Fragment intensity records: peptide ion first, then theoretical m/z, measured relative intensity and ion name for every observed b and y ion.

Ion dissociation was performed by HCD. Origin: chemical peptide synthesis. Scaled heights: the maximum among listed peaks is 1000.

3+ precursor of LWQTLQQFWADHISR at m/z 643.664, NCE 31
175.12   146 (y1)
256.65   45 (y4^2)
262.15   303 (y2)
300.17   832 (b2)
349.68   34 (y6^2)
375.24   135 (y3)
428.23   146 (b3)
442.72   67 (y7^2)
512.29   528 (y4)
516.26   169 (y8^2)
580.29   135 (y9^2)
627.32   405 (y5)
698.36   832 (y6)
700.86   416 (y11^2)
751.38   708 (y12^2)
815.41   730 (y13^2)
884.44   1000 (y7)
1031.51   719 (y8)
1159.56   506 (y9)
1287.62   315 (y10)
1400.71   67 (y11)

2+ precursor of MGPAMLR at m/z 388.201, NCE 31
175.12   210 (y1)
189.07   90 (b2)
286.12   60 (b3)
288.20   90 (y2)
294.17   780 (y5^2)
322.68   60 (y6^2)
357.16   20 (b4)
419.24   370 (y3)
490.28   820 (y4)
587.33   430 (y5)
644.35   1000 (y6)

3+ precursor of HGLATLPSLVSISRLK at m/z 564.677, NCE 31
147.11   90 (y1)
195.09   90 (b2)
260.20   20 (y2)
308.17   50 (b3)
308.71   20 (y5^2)
345.70   60 (b7^2)
352.23   110 (y6^2)
379.21   50 (b4)
389.22   50 (b8^2)
401.76   110 (y7^2)
416.30   20 (y3)
445.76   70 (b9^2)
458.30   40 (y8^2)
480.26   120 (b5)
495.29   20 (b10^2)
503.33   210 (y4)
538.81   40 (b11^2)
550.35   280 (y10^2)
593.34   610 (b6)
595.35   10 (b12^2)
616.41   330 (y5)
692.93   20 (y13^2)
703.45   1000 (y6)
716.92   30 (b14^2)
749.47   30 (y14^2)
777.43   300 (b8)
777.98   70 (y15^2)
802.51   430 (y7)
890.51   270 (b9)
915.60   60 (y8)
989.58   10 (b10)
1002.63   90 (y9)
1076.61   30 (b11)
1099.68   130 (y10)

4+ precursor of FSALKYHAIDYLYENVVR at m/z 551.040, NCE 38
175.12   650 (y1)
235.11   310 (b2)
274.19   450 (y2)
306.14   130 (b3)
373.26   290 (y3)
419.23   50 (b4)
424.23   140 (b7^2)
437.22   70 (b11^3)
459.75   250 (b8^2)
487.30   1000 (y4)
516.29   120 (b9^2)
573.80   970 (b10^2)
616.34   860 (y5)
642.34   40 (y10^2)
655.33   140 (b11^2)
779.40   500 (y6)
847.45   60 (b7)
918.48   80 (b8)
1031.57   30 (b9)
1146.59   90 (b10)
1309.66   40 (b11)

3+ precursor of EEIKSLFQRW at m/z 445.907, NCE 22
205.10   20 (y1)
245.13   40 (y3^2)
259.09   30 (b2)
318.67   320 (y4^2)
361.20   140 (y2)
375.21   20 (y5^2)
418.72   20 (y6^2)
482.77   460 (y7^2)
489.26   1000 (y3)
539.31   400 (y8^2)
566.31   10 (b9^2)
603.84   50 (y9^2)
636.33   830 (y4)
700.39   10 (b6)
749.41   20 (y5)
836.44   50 (y6)

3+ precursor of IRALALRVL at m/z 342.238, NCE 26
132.10   80 (y1)
171.12   40 (b3^2)
227.66   20 (b4^2)
231.17   30 (y2)
250.68   30 (y4^2)
270.19   190 (b2)
286.20   30 (y5^2)
341.23   460 (b3)
342.74   10 (y6^2)
387.27   490 (y3)
397.77   250 (b7^2)
447.31   30 (b8^2)
454.31   570 (b4)
456.31   250 (y8^2)
500.36   950 (y4)
525.35   290 (b5)
571.39   1000 (y5)
638.43   20 (b6)
684.48   10 (y6)

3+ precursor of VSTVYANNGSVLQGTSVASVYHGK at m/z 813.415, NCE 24
187.11   70 (b2)
204.13   30 (y2)
288.16   90 (b3)
341.19   60 (y3)
387.22   100 (b4)
474.25   10 (y9^2)
504.26   80 (y4)
550.29   50 (b5)
553.29   40 (y11^2)
603.32   50 (y5)
617.31   30 (y12^2)
621.32   20 (b6)
673.86   50 (y13^2)
690.36   100 (y6)
723.39   30 (y14^2)
735.37   10 (b7)
761.39   140 (y7)
766.91   30 (y15^2)
795.42   100 (y16^2)
852.44   140 (y17^2)
860.46   60 (y8)
906.43   10 (b9)
909.46   290 (y18^2)
944.98   510 (y19^2)
947.49   100 (y9)
993.46   20 (b10)
1026.51   1000 (y20^2)
1048.54   40 (y10)
1076.05   210 (y21^2)
1092.53   20 (b11)
1105.56   180 (y11)
1118.06   20 (b22^2)
1126.57   130 (y22^2)
1170.08   70 (y23^2)
1205.62   10 (b12)
1233.62   100 (y12)
1346.71   90 (y13)
1445.77   10 (y14)
1888.95   10 (y19)